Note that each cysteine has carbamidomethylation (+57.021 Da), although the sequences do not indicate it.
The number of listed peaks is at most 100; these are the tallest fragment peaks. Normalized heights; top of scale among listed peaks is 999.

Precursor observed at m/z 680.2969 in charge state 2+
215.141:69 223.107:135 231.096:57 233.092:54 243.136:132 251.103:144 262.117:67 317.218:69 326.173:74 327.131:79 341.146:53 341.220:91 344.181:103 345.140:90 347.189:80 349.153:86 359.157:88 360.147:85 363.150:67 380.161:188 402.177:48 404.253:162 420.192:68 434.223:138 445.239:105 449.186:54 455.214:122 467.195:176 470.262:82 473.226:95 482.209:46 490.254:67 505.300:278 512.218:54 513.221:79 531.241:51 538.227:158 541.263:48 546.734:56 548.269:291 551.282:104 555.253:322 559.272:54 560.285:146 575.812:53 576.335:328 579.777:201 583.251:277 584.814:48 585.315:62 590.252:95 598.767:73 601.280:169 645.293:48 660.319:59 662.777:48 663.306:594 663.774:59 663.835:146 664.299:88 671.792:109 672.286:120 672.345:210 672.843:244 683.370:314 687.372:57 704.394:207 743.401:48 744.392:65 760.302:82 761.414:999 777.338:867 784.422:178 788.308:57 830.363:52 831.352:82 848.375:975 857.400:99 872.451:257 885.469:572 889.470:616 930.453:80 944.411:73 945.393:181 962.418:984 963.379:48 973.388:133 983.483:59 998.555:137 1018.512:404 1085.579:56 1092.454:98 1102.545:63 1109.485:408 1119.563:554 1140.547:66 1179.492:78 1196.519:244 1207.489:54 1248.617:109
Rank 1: YSFNANDNSAEK
Confidence in the match: almost certain, 99%
Elemental formula: C57H82N16O23; Calculated mass: 1358.5739 Da; Precursor mass error: +3.9 ppm; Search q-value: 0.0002; Order not shown by the fragments: N6-D7, A10-K12
Peak identities: y3 347.19; y4 434.22; y5 548.27; y7 777.34; y8 848.38; y9 962.42; y10 1109.49; y10²⁺ 555.25; y11 1196.52; y11²⁺ 598.77; b2 251.10; b4 512.22; b5 583.25; y5-NH3 531.24; y6-H2O 645.29; y7-NH3 760.30; y8-H2O 830.36; y8-NH3 831.35; y9-H2O 944.41; y9-NH3 945.39; y10-NH3 1092.45; y10-NH3²⁺ 546.73; y11-NH3 1179.49; y11-NH3²⁺ 590.25; b2-H2O 233.09; b3-H2O 380.16; a2 223.11; FN internal 262.12; SFN internal 349.15

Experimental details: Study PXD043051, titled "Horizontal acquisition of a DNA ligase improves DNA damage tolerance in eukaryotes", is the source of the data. The sample originates from Adineta vaga. Sample conditions: material: whole animal soluble protein extract. The proteins were cleaved with trypsin. The instrument used was timsTOF Pro.